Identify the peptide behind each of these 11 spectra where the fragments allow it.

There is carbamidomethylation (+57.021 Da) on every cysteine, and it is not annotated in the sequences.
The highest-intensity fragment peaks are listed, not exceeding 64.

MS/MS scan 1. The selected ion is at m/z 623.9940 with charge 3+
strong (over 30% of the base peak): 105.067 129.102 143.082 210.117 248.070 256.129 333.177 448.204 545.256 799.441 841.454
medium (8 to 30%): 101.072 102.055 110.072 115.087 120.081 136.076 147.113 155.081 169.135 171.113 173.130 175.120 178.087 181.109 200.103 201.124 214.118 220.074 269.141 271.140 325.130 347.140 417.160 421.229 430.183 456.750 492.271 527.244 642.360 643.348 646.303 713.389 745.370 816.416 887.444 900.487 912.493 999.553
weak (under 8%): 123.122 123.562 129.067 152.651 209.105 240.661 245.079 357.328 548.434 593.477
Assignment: KAAAGTAAAAGAAAAVTPN(deam)GEK (99%)
Cleavages seen: 12 of 21
Peaks accounted for: 147.11 y1 +K; 333.18 y3 +GE; 448.20 y4 +N(deam); 545.26 y5 +P; 646.30 y6 +T; 745.37 y7 +V; 816.42 y8 +A; 887.44 y9 +A; 642.36 b8; 713.39 b9 +A; 841.45 b11 +AG; 421.23 b11^2+; 912.49 b12 +A; 456.75 b12^2+; 492.27 b13^2+ +A; 129.10 y1-H2O; 527.24 y5-H2O; 200.10 int. AAG; 214.12 int. AAA; 271.14 int. AAAG; 102.06 E immonium

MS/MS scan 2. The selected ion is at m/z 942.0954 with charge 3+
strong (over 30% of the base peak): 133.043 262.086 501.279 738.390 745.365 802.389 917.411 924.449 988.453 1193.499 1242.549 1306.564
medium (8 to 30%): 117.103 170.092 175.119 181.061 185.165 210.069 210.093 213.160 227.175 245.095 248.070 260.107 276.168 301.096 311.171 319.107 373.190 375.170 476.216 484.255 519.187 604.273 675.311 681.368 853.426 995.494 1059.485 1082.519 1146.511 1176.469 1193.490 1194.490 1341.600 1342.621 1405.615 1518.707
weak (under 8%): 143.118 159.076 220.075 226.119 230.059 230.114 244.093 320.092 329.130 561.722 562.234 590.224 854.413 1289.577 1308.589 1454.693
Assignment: NMITGAAQM(diox)DGAILVCSAADGPM(ox)PQTR (50%) / NM(diox)ITGAAQMDGAILVCSAADGPM(ox)PQTR (35%) / none of these (15%)
The site of the modification is ambiguous.
Peaks accounted for (first sequence): 175.12 y1 +R; 276.17 y2 +T; 501.28 y4 +PQ; 745.37 y6 +PM(ox); 373.19 y6^2+; 802.39 y7 +G; 917.41 y8 +D; 988.45 y9 +A; 1059.49 y10 +A; 1146.51 y11 +S; 1405.62 y13 +VC; 1193.49 b12; 1306.56 b13 +I; 1518.71 b15 +LV; 484.26 y4-NH3; 681.37 y6-CH4SO; 738.39 y7-CH4SO; 924.45 y9-CH4SO; 995.49 y10-CH4SO; 1082.52 y11-CH4SO; 1242.55 y12-CH4SO; 1176.47 b12-NH3; 230.11 int. TGA; 244.09 int. DGA; 301.10 int. CSA-H2O; 319.11 int. CSA; 133.04 C(cam) immonium; 1194.49 b12 isotope

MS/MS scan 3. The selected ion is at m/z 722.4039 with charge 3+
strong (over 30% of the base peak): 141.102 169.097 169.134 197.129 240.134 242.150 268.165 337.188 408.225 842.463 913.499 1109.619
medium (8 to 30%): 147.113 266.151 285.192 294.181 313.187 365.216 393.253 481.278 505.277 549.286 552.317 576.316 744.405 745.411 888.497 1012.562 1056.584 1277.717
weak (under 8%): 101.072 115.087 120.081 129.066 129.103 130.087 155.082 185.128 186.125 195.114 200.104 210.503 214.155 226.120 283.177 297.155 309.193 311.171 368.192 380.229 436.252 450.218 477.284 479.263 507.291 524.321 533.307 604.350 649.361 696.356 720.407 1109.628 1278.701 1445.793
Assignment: GALAPAAPAPAPAPVAPPVVSSEK (99%)
Cleavages seen: 16 of 23
Peaks accounted for: 147.11 y1 +K; 450.22 y4 +SSE; 549.29 y5 +V; 745.41 y7 +PV; 842.46 y8 +P; 913.50 y9 +A; 1012.56 y10 +V; 1109.62 y11 +P; 1277.72 y13 +PA; 1445.79 y15 +PA; 129.07 b2 +GA; 242.15 b3 +L; 313.19 b4 +A; 481.28 b6 +PA; 552.32 b7 +A; 649.36 b8 +P; 720.41 b9 +A; 888.50 b11 +PA; 1056.58 b13 +PA; 129.10 y1-H2O; 130.09 y1-NH3; 101.07 a2; 214.16 a3; 285.19 a4; 524.32 a7; 141.10 int. AP-CO; 169.10 int. AP; 169.13 int. PV-CO; 185.13 int. AL; 195.11 int. PP; 197.13 int. PV; 240.13 int. APA; 266.15 int. PAP; 268.17 int. APV; 294.18 int. PPV; 311.17 int. APAA; 337.19 int. PAAP; 365.22 int. PAPV; 393.25 int. PPVV; 408.23 int. PAAPA; 436.25 int. PAPVA; 505.28 int. PAAPAP; 533.31 int. PAPAPV

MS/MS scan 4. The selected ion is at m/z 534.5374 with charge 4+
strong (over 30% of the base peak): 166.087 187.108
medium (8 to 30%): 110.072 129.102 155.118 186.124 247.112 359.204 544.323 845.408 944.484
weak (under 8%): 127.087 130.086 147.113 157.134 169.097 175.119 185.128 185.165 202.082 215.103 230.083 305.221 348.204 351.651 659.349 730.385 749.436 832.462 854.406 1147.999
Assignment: VM(ox)PLHISNVALVDAN(deam)GKPSR (90%)
Cleavages seen: 8 of 19
Peaks accounted for: 175.12 y1 +R; 359.20 y3 +PS; 544.32 y5 +GK; 659.35 y6 +N(deam); 730.39 y7 +A; 845.41 y8 +D; 944.48 y9 +V; 247.11 b2 +VM(ox); 348.20 int. PLH; 110.07 H immonium

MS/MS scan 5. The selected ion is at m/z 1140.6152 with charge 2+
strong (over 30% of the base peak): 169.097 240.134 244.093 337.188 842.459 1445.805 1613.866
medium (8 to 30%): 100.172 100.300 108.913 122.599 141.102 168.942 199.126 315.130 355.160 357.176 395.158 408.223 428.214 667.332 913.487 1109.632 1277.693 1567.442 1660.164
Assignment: DGALAPAAPAPAPAPVAPPVVSSEK (90%)
Cleavages seen: 9 of 24
Peaks accounted for: 842.46 y8; 913.49 y9 +A; 1109.63 y11 +PV; 1277.69 y13 +PA; 1445.81 y15 +PA; 1613.87 y17 +PA; 244.09 b3 +DGA; 357.18 b4 +L; 428.21 b5 +A; 667.33 b8 +PAA; 141.10 int. AP-CO; 169.10 int. AP; 240.13 int. APA; 337.19 int. PAAP; 408.22 int. PAAPA

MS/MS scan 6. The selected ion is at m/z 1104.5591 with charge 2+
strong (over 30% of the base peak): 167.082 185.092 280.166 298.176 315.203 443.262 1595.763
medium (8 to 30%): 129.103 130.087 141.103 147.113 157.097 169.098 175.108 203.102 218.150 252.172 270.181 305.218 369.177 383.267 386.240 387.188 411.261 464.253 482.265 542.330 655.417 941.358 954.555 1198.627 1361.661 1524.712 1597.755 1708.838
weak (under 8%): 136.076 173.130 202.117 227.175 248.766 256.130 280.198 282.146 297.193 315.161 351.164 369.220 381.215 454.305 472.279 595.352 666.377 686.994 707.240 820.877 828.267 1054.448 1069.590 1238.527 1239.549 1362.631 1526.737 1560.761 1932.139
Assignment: TTPSIIAYM(diox)EDGEILVGAPAK (90%)
Cleavages seen: 16 of 20
Peaks accounted for: 147.11 y1 +K; 218.15 y2 +A; 315.20 y3 +P; 386.24 y4 +A; 443.26 y5 +G; 542.33 y6 +V; 655.42 y7 +L; 954.56 y10 +GEI; 1069.59 y11 +D; 1198.63 y12 +E; 1361.66 y13 +M(diox); 1524.71 y14 +Y; 1595.76 y15 +A; 1708.84 y16 +I; 203.10 b2 +TT; 387.19 b4 +PS; 129.10 y1-H2O; 130.09 y1-NH3; 297.19 y3-H2O; 298.18 y3-NH3; 185.09 b2-H2O; 282.15 b3-H2O; 369.18 b4-H2O; 482.27 b5-H2O; 666.38 b7-H2O; 175.11 a2; 141.10 int. AP-CO; 157.10 int. VG; 169.10 int. AP; 227.18 int. II; 270.18 int. LVG; 383.27 int. ILVG; 411.26 int. PSII; 136.08 Y immonium

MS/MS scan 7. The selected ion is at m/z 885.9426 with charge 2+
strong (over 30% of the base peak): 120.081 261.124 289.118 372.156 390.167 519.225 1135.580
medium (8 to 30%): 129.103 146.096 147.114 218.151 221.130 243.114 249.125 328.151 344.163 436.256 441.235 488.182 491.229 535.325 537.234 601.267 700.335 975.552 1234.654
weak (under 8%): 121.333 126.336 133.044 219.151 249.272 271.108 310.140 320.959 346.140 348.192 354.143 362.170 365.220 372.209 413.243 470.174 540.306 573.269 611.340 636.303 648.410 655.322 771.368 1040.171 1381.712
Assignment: (+26)-DFTFVCPTEIVAFAK (85%) / none of these (15%)
Cleavages seen: 11 of 14
Peaks accounted for: 147.11 y1 +K; 218.15 y2 +A; 365.22 y3 +F; 436.26 y4 +A; 535.33 y5 +V; 648.41 y6 +I; 975.55 y9 +PTE; 1135.58 y10 +C; 1234.65 y11 +V; 1381.71 y12 +F; 289.12 b2 +(+26)-DF; 390.17 b3 +T; 537.23 b4 +F; 636.30 b5 +V; 129.10 y1-H2O; 348.19 y3-NH3; 271.11 b2-H2O; 372.16 b3-H2O; 519.23 b4-H2O; 261.12 a2; 362.17 a3; 221.13 int. FT-CO; 249.13 int. FT; 310.14 int. PTE-H2O; 328.15 int. PTE; 413.24 int. EIVA; 441.24 int. PTEI; 488.18 int. CPTE; 540.31 int. PTEIV; 611.34 int. PTEIVA; 120.08 F immonium; 133.04 C(cam) immonium

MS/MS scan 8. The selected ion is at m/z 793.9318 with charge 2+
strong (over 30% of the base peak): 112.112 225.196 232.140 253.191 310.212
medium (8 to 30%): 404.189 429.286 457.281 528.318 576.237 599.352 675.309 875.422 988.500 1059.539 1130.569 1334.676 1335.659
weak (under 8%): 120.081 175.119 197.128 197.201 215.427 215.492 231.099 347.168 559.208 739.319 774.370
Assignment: (+26)-ILGFAALTVVGDGDGR (90%)
Cleavages seen: 13 of 15
Peaks accounted for: 175.12 y1 +R; 232.14 y2 +G; 347.17 y3 +D; 404.19 y4 +G; 576.24 y6 +GD; 675.31 y7 +V; 774.37 y8 +V; 875.42 y9 +T; 988.50 y10 +L; 1059.54 y11 +A; 1130.57 y12 +A; 1334.68 y14 +GF; 253.19 b2 +(+26)-IL; 310.21 b3 +G; 457.28 b4 +F; 528.32 b5 +A; 599.35 b6 +A; 559.21 y6-NH3; 112.11 a1; 225.20 a2; 429.29 a4; 120.08 F immonium

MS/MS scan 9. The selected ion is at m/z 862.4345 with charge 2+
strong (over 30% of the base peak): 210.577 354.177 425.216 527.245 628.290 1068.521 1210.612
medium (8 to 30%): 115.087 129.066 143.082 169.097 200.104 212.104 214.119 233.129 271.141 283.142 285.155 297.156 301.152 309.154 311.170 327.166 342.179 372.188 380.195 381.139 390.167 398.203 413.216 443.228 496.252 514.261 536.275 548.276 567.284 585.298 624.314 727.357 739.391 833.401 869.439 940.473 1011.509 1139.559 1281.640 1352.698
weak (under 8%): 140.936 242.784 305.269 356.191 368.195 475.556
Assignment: AAAGTAAAAGAAAAVTPN(-nh3)GEK (70%) / none of these (30%)
Peaks accounted for: 527.25 y5; 628.29 y6 +T; 727.36 y7 +V; 869.44 y9 +AA; 940.47 y10 +A; 1011.51 y11 +A; 1068.52 y12 +G; 1139.56 y13 +A; 1210.61 y14 +A; 1281.64 y15 +A; 1352.70 y16 +A; 143.08 b2 +AA; 214.12 b3 +A; 271.14 b4 +G; 372.19 b5 +T; 443.23 b6 +A; 514.26 b7 +A; 585.30 b8 +A; 354.18 b5-H2O; 425.22 b6-H2O; 496.25 b7-H2O; 567.28 b8-H2O; 115.09 a2; 129.07 int. AG; 200.10 int. AAG; 285.16 int. AAAA; 301.15 int. AAGT; 381.14 int. PN(-nh3)GE

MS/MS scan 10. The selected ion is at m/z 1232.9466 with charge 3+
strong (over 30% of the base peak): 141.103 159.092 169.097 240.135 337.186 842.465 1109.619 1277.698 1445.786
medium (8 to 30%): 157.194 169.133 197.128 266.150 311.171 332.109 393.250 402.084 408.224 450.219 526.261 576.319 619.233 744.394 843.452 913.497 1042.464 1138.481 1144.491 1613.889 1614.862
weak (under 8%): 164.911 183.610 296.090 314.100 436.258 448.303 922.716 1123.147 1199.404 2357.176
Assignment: (ac)-DSSWTPATANALCDGALAPAAPAPAPAPVAPPVVSSEK (35%) / none of these (65%)
Peaks accounted for: 450.22 y4; 842.47 y8; 913.50 y9 +A; 1109.62 y11 +PV; 1277.70 y13 +PA; 1445.79 y15 +PA; 1613.89 y17 +PA; 332.11 b3 +(ac)-DSS; 619.23 b5 +WT; 1144.49 b11; 314.10 b3-H2O; 141.10 int. PA-CO; 169.10 int. PA; 169.13 int. PV-CO; 197.13 int. PV; 240.14 int. APA; 266.15 int. PAP; 311.17 int. APAA; 337.19 int. PAAP; 393.25 int. PPVV; 408.22 int. PAAPA; 436.26 int. PAPVA; 526.26 int. PATANA; 159.09 W immonium

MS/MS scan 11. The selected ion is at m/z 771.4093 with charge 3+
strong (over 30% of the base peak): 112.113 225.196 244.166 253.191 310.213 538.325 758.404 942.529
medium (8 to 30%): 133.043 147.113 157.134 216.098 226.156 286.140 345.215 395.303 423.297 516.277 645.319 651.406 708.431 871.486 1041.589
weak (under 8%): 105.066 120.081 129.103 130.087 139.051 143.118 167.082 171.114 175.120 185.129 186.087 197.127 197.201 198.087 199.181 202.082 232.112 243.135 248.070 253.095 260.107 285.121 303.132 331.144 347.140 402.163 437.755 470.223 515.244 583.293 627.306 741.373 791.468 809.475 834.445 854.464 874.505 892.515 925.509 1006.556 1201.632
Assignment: (+26)-IIGIDLGTTNSCVAILEGNTPK (90%)
Cleavages seen: 17 of 21
Peaks accounted for: 147.11 y1 +K; 244.17 y2 +P; 345.22 y3 +T; 516.28 y5 +GN; 645.32 y6 +E; 758.40 y7 +L; 871.49 y8 +I; 942.53 y9 +A; 1041.59 y10 +V; 1201.63 y11 +C; 253.19 b2 +(+26)-II; 310.21 b3 +G; 423.30 b4 +I; 538.33 b5 +D; 651.41 b6 +L; 708.43 b7 +G; 809.48 b8 +T; 129.10 y1-H2O; 130.09 y1-NH3; 226.16 y2-H2O; 627.31 y6-H2O; 741.37 y7-NH3; 854.46 y8-NH3; 925.51 y9-NH3; 791.47 b8-H2O; 892.52 b9-H2O; 1006.56 b10-H2O; 112.11 a1; 225.20 a2; 395.30 a4; 143.12 int. IG-CO; 157.13 int. AI-CO; 171.11 int. IG; 185.13 int. AI; 198.09 int. TN-H2O; 202.08 int. NS; 216.10 int. TN; 232.11 int. CV-CO; 243.14 int. LE; 248.07 int. SC; 260.11 int. CV; 285.12 int. TNS-H2O; 286.14 int. GID; 303.13 int. TNS; 331.14 int. CVA; 347.14 int. SCV; 402.16 int. EGNT; 133.04 C(cam) immonium

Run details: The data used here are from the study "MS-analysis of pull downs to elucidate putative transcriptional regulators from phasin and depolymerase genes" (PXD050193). Taxon: Cupriavidus necator H16. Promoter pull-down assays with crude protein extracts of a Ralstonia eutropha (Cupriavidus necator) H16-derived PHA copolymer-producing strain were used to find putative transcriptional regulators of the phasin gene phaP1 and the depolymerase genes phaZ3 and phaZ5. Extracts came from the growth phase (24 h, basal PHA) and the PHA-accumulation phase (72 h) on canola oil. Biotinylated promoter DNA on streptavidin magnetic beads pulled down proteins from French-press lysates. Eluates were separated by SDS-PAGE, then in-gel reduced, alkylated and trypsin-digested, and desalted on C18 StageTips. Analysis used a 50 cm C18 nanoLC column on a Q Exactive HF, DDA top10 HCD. The digest was prepared with trypsin. Source instrument: Q Exactive HF. Processing: isotope clusters collapsed and converted to charge 1; other peaks left as measured.